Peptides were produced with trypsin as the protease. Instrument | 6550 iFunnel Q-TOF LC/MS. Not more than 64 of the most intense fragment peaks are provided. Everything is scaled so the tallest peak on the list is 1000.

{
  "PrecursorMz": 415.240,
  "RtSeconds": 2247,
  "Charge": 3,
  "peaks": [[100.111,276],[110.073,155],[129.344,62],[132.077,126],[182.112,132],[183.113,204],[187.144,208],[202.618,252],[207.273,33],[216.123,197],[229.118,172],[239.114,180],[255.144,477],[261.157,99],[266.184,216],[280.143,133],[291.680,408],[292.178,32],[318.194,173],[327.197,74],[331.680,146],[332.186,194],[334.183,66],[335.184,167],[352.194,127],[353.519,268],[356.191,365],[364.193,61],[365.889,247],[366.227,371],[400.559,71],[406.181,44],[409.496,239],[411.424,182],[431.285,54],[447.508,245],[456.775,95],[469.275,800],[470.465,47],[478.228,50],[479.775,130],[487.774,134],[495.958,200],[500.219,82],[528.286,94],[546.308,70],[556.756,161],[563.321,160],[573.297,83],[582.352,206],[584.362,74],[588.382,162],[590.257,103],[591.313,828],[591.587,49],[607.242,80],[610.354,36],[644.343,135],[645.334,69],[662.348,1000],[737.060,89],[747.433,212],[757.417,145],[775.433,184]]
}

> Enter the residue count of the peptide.
11 residues long.

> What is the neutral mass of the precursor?
Neutral mass = 3 × (m/z − 1.00728) = 1242.698 Da.

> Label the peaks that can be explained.
H immonium 110.073
internal-LD 229.118
internal-TH 239.114
y2 255.144
y5 2+ 291.680
y6-H2O 2+ 318.194
y6 2+ 327.197
b6 2+ 331.680
internal-ITH-H2O 334.183
internal-ITH 352.194
y3 356.191
y4 469.275
b5-H2O 573.297
y5 582.352
b5 591.313
b6-H2O 644.343
b6-NH3 645.334
b6 662.348
a7 747.433
b7-H2O 757.417
b7 775.433

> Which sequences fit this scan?
1) KFSLDALITHV	98%

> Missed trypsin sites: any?
1, after K1.

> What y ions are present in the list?
y2, y3, y4, y5 and y6.

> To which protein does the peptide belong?
Alcohol dehydrogenase 1A (ADH1A, P07327), residues 340 to 350 (shared; other genes: 1).

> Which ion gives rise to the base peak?
For m/z 662.348, the assignment is b6: the first 6 residues (KFSLDA), charge 1+.